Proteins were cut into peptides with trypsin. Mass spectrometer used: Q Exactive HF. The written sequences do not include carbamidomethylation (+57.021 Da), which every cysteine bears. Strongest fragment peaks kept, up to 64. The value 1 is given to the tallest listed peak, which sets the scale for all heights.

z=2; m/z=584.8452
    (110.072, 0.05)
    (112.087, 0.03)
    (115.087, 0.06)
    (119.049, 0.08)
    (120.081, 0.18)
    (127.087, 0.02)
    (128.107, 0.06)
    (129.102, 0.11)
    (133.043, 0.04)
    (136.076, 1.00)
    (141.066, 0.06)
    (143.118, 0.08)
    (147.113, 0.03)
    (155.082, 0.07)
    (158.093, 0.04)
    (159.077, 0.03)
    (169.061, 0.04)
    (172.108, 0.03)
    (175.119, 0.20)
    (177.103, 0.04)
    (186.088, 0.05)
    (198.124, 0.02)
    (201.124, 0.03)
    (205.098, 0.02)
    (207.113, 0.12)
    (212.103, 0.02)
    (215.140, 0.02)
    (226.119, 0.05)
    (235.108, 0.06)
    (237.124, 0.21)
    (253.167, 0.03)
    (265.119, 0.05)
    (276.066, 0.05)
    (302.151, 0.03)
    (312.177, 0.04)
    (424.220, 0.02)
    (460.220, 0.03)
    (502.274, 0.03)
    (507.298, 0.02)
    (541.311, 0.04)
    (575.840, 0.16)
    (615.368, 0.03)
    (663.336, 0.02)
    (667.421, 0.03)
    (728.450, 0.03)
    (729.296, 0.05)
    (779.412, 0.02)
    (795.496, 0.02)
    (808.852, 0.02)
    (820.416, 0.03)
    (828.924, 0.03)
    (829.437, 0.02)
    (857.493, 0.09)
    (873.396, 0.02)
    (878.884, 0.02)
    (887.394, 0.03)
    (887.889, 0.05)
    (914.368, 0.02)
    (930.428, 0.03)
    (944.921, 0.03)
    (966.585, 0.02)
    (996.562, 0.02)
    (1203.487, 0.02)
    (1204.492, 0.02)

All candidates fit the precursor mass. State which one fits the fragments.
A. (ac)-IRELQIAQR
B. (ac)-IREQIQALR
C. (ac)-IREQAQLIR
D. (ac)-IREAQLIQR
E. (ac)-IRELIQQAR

Candidate E. Matches (b and y ions) = 5 for A, 4 for B, 4 for C, 4 for D and 7 for E.

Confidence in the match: highly likely, 85%
Annotated peaks: 175.119 (y1), 502.274 (y4), 615.368 (y5), 728.450 (y6), 857.493 (y7), 507.298 (y8(2+)), 667.421 (b5), 795.496 (b6), 158.093 (y1-NH3), 996.562 (y8-NH3), 424.220 (b3-NH3), 128.107 (a1), 575.840 (p-H2O(2+)), 112.087 (imm. R-NH3)